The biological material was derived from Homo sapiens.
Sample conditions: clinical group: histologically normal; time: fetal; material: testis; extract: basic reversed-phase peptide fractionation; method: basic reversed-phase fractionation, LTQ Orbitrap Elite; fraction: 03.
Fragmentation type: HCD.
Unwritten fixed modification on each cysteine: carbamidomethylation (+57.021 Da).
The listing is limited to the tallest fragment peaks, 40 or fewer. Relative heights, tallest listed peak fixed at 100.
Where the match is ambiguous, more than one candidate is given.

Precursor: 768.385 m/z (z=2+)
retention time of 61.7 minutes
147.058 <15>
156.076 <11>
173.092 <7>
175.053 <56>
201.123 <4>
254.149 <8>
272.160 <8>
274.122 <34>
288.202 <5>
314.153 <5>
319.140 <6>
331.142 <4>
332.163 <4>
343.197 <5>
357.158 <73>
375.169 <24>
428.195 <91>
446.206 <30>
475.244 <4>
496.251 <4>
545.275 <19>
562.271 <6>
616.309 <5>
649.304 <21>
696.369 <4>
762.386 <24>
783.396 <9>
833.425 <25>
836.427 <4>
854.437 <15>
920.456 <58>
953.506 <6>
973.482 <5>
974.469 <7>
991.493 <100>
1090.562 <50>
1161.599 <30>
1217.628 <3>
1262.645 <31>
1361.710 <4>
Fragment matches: y1+ +H (156.076), y2+ +Y (319.140), y3+ +R (475.244), y4+ +S (562.271), y5+ +S (649.304), y6+ +L (762.386), y7+ +A (833.425), y8+ +S (920.456), y9+ +A (991.493), y9++ (496.251), y10+ +V (1090.562), y11+ +A (1161.599), y12+ +T (1262.645), y13+ +V (1361.710), b1+ +(carb)-M (175.053), b2+ +V (274.122), b3+ +T (375.169), b4+ +A (446.206), b5+ +V (545.275), b6+ +A (616.309), b12+ (1217.628), y9-H2O+ (973.482), y9-NH3+ (974.469), b3-H2O+ (357.158), b4-H2O+ (428.195), a1+ (147.058), int TA (173.092), int VT (201.123), int VTA-H2O (254.149), int VTA (272.160), int TAVA (343.197)
Rank 1: (carb)-MVTAVASALSSRYH
P(correct): 0.99
Share of listed intensity explained: 93%
Protein match: Hemoglobin subunit gamma-1 (HBG1, P69891)
Protein's organism: Homo sapiens
Order not fixed by the main ion series: none